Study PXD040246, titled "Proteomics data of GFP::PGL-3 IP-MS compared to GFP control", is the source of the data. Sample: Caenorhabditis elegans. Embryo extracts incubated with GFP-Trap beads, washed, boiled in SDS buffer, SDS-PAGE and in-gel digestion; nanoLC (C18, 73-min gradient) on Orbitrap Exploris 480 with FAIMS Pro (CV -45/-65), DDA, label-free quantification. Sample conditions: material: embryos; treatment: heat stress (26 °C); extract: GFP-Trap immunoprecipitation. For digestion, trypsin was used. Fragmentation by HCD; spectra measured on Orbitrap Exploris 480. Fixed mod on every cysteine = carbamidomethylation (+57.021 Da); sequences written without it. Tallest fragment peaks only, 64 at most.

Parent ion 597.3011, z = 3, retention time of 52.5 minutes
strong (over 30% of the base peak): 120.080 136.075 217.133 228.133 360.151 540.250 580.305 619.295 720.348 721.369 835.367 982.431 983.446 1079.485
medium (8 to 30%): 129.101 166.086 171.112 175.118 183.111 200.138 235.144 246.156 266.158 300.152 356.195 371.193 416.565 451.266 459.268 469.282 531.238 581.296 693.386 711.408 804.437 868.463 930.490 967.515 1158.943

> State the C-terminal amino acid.
The residue is arginine (R).

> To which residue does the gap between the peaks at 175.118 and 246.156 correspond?
A gap of 71.038 fits alanine (A), residue mass 71.037.

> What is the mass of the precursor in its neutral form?
The calculation (m/z − 1.00728) × 3 returns 1788.881 Da.

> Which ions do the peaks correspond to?
* 175.118 = y1
* 246.156 = y2
* 459.268 = y4
* 619.295 = y5
* 720.348 = y6
* 835.367 = y7
* 982.431 = y8
* 1079.485 = y9
* 540.250 = y9^2
* 228.133 = b2
* 356.195 = b4
* 469.282 = b5
* 711.408 = b7
* 531.238 = y9-H2O^2
* 451.266 = b5-H2O
* 580.305 = b6-H2O
* 581.296 = b6-NH3
* 693.386 = b7-H2O
* 200.138 = a2
* 171.112 = int VA
* 371.193 = int AGIE
* 120.080 = immonium F

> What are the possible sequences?
QVAGIELPFDTCNVAR
Estimated confidence: almost certain

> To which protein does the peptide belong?
Cuticlin-3 (cut-3, Q19707), residues 72 to 87.

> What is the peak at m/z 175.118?
That peak, m/z 175.118, is y1: the last residue (R), charge 1+.